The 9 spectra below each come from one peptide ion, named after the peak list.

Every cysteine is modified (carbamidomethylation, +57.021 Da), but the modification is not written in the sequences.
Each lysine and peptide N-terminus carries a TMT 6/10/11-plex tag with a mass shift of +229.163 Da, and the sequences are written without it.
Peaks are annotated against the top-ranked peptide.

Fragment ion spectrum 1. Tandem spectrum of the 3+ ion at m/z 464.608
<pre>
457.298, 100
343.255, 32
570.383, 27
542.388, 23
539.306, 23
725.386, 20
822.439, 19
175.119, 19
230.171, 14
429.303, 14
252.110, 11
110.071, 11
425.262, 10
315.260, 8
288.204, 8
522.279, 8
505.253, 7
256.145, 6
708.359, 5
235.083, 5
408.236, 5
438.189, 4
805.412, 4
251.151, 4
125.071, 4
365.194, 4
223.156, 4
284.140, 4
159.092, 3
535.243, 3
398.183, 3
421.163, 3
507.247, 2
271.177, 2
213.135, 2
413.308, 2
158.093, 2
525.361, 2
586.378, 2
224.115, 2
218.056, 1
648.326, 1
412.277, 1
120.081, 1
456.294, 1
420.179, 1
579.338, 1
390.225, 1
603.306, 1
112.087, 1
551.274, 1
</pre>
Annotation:
- Imm-H, 110.07
- Imm-R-NH3, 112.09
- y1-NH3, 158.09
- Imm-W, 159.09
- y1, 175.12
- y3^2, 213.14
- int HI-CO, 223.16
- int NH-CO, 224.12
- cleaved tag, 230.17
- int HI, 251.15
- int NH, 252.11
- int PW-CO, 256.15
- y2-NH3, 271.18
- int PW, 284.14
- y2, 288.20
- a1, 315.26
- b1, 343.26
- int NHI, 365.19
- int PWN, 398.18
- y3-NH3, 408.24
- y3, 425.26
- a2, 429.30
- int WNH, 438.19
- b2, 457.30
- y4-NH3, 522.28
- int PWNH, 535.24
- y4, 539.31
- a3, 542.39
- int WNHI, 551.27
- b3, 570.38
- int PWNHI, 648.33
- y5-NH3, 708.36
- y5, 725.39
- y6-NH3, 805.41
- y6, 822.44
Best candidate: LNIPWNHIR - almost certain, 99%
PTMs: only the fixed ones; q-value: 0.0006; Protein's organism: Homo sapiens

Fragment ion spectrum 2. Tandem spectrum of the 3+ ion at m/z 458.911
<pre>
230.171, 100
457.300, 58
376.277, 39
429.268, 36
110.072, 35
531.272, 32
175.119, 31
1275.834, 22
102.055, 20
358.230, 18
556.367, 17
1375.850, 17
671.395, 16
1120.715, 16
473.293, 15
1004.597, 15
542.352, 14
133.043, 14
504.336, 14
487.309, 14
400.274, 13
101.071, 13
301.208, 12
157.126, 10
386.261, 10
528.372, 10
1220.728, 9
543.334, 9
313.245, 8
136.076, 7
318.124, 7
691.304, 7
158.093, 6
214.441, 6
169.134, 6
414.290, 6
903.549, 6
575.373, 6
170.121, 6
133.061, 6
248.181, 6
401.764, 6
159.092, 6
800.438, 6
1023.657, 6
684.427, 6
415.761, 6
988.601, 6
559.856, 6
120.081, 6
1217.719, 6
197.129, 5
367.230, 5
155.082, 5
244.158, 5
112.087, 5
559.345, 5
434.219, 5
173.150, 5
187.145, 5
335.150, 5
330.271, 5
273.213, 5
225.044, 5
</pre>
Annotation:
- Imm-Q, 101.07
- Imm-R-NH3, 112.09
- Imm-C(cam), 133.04
- y1-NH3, 158.09
- y1, 175.12
- cleaved tag, 230.17
- a1, 273.21
- b1, 301.21
- y2-NH3, 318.12
- y2, 335.15
- b2, 400.27
- y3, 434.22
- b3, 457.30
- a4, 528.37
- y4, 531.27
- b4, 556.37
- b5, 684.43
- y5, 691.30
Best candidate: AVGVQCPVCR - almost certain, 99%
PTMs: only the fixed ones; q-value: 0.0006; Protein's organism: Homo sapiens

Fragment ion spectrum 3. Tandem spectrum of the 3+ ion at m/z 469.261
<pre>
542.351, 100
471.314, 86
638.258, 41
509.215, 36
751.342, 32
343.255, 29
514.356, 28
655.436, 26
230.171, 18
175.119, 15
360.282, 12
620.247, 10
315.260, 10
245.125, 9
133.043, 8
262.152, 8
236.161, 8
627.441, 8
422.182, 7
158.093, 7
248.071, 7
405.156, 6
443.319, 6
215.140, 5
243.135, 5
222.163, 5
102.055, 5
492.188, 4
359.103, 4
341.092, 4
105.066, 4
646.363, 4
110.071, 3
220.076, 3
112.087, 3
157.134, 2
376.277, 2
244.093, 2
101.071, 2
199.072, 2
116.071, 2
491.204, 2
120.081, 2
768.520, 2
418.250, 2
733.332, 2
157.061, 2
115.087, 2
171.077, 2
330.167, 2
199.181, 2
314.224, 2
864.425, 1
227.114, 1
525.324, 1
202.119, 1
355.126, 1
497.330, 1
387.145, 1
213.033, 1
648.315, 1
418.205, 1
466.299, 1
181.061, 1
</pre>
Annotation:
- Imm-Q, 101.07
- Imm-E, 102.06
- Imm-R-NH3, 112.09
- Imm-C(cam), 133.04
- y1-NH3, 158.09
- y1, 175.12
- int IE-CO, 215.14
- int SC-CO, 220.08
- cleaved tag, 230.17
- int IE, 243.14
- y2-NH3, 245.13
- int SC, 248.07
- y2, 262.15
- a1, 315.26
- int IES, 330.17
- b1, 343.26
- y3-NH3, 405.16
- y3, 422.18
- a2, 443.32
- b2, 471.31
- y4-H2O, 491.20
- y4-NH3, 492.19
- y4, 509.22
- a3, 514.36
- b3-NH3, 525.32
- b3, 542.35
- y5-H2O, 620.25
- a4, 627.44
- y5, 638.26
- b4, 655.44
- y6-H2O, 733.33
- y6, 751.34
- b5, 768.52
- y7, 864.43
Best candidate: IQAIIESCSR - almost certain, 99%
PTMs: only the fixed ones; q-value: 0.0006; Protein's organism: Homo sapiens

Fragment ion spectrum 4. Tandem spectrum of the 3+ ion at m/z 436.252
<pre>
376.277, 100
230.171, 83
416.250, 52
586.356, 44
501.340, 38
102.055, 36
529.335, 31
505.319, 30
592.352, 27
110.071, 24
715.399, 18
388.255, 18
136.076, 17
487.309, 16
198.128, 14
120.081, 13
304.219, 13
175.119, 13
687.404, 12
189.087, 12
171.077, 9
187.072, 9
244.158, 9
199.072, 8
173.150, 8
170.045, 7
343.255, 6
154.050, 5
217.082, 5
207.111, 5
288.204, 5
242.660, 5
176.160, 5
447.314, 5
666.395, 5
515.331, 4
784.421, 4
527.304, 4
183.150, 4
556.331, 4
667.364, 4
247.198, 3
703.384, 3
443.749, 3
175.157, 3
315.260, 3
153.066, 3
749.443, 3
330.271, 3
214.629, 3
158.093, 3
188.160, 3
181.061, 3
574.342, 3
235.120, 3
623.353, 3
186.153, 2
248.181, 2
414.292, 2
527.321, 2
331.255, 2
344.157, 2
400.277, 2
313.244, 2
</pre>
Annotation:
- Imm-E, 102.06
- int GE, 187.07
- int ES-CO, 189.09
- int ES-H2O, 199.07
- int ES, 217.08
- cleaved tag, 230.17
- y2-H2O^2, 244.16
- y1, 376.28
- a1, 388.26
- b1, 416.25
- y2-H2O, 487.31
- a2, 501.34
- y2, 505.32
- b2, 529.34
- y3-H2O, 574.34
- b3, 586.36
- y3, 592.35
- a4, 687.40
- y4-H2O, 703.38
- b4, 715.40
- b5-H2O, 784.42
Best candidate: WLGESEK - almost certain, 99%
PTMs: only the fixed ones; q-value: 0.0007

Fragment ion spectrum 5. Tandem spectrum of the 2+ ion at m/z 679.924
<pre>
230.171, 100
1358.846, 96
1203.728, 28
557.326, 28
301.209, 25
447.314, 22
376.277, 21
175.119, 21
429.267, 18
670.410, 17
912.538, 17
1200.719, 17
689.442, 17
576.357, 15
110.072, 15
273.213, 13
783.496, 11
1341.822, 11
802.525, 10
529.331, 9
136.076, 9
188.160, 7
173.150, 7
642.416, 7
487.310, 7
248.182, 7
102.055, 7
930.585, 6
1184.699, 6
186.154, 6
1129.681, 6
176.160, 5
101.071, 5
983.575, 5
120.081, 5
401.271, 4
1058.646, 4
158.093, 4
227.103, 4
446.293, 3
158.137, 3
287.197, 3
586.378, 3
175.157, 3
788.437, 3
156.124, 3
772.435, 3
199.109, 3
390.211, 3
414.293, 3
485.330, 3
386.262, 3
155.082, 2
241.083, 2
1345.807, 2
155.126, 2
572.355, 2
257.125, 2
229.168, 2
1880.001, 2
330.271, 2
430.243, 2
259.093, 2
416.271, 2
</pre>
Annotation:
- Imm-Q, 101.07
- Imm-E, 102.06
- cleaved tag, 230.17
- a1, 273.21
- b1, 301.21
- y1, 376.28
- a2, 401.27
- b2, 429.27
- y2, 447.31
- a3, 529.33
- b3, 557.33
- y3, 576.36
- a4, 642.42
- b4, 670.41
- y4, 689.44
- b5, 783.50
- y5, 802.53
- b6, 912.54
- y6, 930.59
- b7, 983.58
- y7, 1058.65
- precursor, 1358.85
Best candidate: AQQILEAK - almost certain, 99%
PTMs: only the fixed ones; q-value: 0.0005; Protein's organism: Homo sapiens

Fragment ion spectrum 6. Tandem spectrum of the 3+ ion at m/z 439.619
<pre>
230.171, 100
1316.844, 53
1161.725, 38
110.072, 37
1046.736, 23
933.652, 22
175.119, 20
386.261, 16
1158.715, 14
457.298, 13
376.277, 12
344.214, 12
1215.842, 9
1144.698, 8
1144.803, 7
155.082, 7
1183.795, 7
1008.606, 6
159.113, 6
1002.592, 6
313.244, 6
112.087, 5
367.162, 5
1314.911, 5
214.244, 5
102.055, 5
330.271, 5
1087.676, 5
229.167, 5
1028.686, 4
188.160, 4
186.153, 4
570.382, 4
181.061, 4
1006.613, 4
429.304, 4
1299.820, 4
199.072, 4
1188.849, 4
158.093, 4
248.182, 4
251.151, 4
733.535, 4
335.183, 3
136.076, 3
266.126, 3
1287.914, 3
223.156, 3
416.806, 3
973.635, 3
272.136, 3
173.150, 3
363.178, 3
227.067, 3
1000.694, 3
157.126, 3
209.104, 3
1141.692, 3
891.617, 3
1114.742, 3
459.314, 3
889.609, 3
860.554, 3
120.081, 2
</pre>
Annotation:
- Imm-R-NH3, 112.09
- y1-NH3, 158.09
- y1, 175.12
- cleaved tag, 230.17
- y2-NH3, 272.14
- b1, 344.21
- a2, 429.30
- b2, 457.30
- b3, 570.38
- y5, 860.55
- y6, 973.64
- a5, 1000.69
- b5, 1028.69
- precursor, 1316.84
Best candidate: NLLTKNR - highly likely, 90%
PTMs: only the fixed ones; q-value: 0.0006; Protein's organism: Homo sapiens

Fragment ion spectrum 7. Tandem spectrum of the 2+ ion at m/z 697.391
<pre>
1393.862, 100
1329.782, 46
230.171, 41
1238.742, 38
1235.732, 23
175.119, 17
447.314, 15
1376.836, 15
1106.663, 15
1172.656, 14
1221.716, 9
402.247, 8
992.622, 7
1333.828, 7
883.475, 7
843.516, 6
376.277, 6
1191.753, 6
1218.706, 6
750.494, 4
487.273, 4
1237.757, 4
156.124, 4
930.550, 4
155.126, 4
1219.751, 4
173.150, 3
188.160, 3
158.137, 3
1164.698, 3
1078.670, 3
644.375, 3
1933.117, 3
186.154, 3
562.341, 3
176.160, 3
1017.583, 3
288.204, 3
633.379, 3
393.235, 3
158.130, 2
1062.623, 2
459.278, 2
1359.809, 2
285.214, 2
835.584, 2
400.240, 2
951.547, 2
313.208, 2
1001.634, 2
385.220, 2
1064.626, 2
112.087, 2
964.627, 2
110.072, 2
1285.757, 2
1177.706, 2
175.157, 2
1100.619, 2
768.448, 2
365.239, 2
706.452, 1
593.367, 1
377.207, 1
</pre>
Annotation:
- cleaved tag, 230.17
- y1, 376.28
- b1, 377.21
- b2-CH4SO, 400.24
- y2, 447.31
- b3-CH4SO, 487.27
- y3, 562.34
- y4, 633.38
- b6-CH4SO, 768.45
- y6, 843.52
- b7-CH4SO, 883.48
- y7, 930.55
- y8, 1017.58
Best candidate: M[Oxidation]SSPLADAK - highly likely, 90%
PTMs: oxidation on M1; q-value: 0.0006; Protein's organism: Homo sapiens

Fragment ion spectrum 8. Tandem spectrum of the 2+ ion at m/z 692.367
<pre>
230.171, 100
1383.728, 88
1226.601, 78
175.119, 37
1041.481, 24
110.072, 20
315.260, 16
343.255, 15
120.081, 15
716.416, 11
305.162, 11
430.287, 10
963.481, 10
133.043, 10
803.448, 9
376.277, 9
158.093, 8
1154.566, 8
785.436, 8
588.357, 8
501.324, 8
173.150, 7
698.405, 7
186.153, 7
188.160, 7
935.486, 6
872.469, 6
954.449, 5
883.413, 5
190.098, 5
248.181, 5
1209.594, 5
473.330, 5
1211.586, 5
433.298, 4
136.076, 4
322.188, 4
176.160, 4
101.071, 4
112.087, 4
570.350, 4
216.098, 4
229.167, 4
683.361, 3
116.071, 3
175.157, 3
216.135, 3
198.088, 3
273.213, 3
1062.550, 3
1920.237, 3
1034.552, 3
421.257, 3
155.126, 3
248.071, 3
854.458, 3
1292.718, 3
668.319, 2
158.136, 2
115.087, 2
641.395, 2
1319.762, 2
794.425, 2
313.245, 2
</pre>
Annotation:
- Imm-Q, 101.07
- Imm-R-NH3, 112.09
- Imm-F, 120.08
- Imm-C(cam), 133.04
- y1-NH3, 158.09
- y1, 175.12
- cleaved tag, 230.17
- y2-NH3, 305.16
- a1, 315.26
- y2, 322.19
- b1, 343.26
- y3, 421.26
- b2, 430.29
- a3, 473.33
- b3, 501.32
- b4-H2O, 570.35
- b4, 588.36
- y5, 668.32
- precursor-H2O^2, 683.36
- b5-H2O, 698.41
- b5, 716.42
- b6-H2O, 785.44
- b6, 803.45
- y7, 883.41
- a7, 935.49
- y8, 954.45
- b7, 963.48
- a8, 1034.55
- y9, 1041.48
- b8, 1062.55
- precursor, 1383.73
Best candidate: LSASQSCVFR - almost certain, 99%
PTMs: only the fixed ones; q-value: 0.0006; Protein's organism: Homo sapiens

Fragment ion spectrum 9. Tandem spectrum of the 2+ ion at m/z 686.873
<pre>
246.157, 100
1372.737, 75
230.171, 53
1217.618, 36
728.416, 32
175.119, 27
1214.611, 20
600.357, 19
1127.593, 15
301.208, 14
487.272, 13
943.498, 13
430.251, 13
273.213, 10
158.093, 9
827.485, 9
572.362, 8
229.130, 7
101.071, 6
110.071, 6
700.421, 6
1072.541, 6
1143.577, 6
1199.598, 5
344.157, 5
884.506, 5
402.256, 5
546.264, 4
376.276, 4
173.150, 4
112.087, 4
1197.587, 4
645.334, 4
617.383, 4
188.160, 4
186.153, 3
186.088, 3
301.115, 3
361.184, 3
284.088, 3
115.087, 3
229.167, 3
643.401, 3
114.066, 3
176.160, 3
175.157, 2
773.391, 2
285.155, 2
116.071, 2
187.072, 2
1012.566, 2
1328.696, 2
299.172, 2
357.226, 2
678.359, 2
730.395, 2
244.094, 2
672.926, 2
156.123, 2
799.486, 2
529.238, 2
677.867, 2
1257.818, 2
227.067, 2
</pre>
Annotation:
- Imm-Q, 101.07
- Imm-R-NH3, 112.09
- y1-NH3, 158.09
- y1, 175.12
- int GQ, 186.09
- int EG, 187.07
- y2-NH3, 229.13
- cleaved tag, 230.17
- int QD, 244.09
- y2, 246.16
- a1, 273.21
- int QVG, 285.16
- int GLQ, 299.17
- int GQD, 301.12
- b1, 301.21
- y3-NH3, 344.16
- y3, 361.18
- a2, 402.26
- b2, 430.25
- b3, 487.27
- y5-NH3, 529.24
- y5, 546.26
- a4, 572.36
- b4, 600.36
- y6, 645.33
- precursor-H2O^2, 677.87
- precursor-NH3^2, 678.36
- a5, 700.42
- b5, 728.42
- y7, 773.39
- a6, 799.49
- b6, 827.49
- b7, 884.51
- y9, 943.50
- b8, 1012.57
- y10, 1072.54
- b9, 1127.59
- precursor, 1372.74
Best candidate: AEGLQVGQDAR - almost certain, 99%
PTMs: only the fixed ones; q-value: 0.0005; Protein's organism: Homo sapiens

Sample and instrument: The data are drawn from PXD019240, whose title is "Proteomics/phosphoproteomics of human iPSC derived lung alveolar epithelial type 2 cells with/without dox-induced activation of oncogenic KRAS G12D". The sample material stems from Homo sapiens. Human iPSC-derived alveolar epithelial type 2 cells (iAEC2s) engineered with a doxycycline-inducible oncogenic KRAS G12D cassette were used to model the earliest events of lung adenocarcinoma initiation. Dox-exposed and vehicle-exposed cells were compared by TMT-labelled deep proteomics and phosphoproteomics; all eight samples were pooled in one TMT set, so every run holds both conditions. Proteins were proteolysed with trypsin. Measurements were performed with Q Exactive HF-X as the instrument. Peaks come from MaxQuant's processed lists, in which most multiply charged fragments are given as 1+.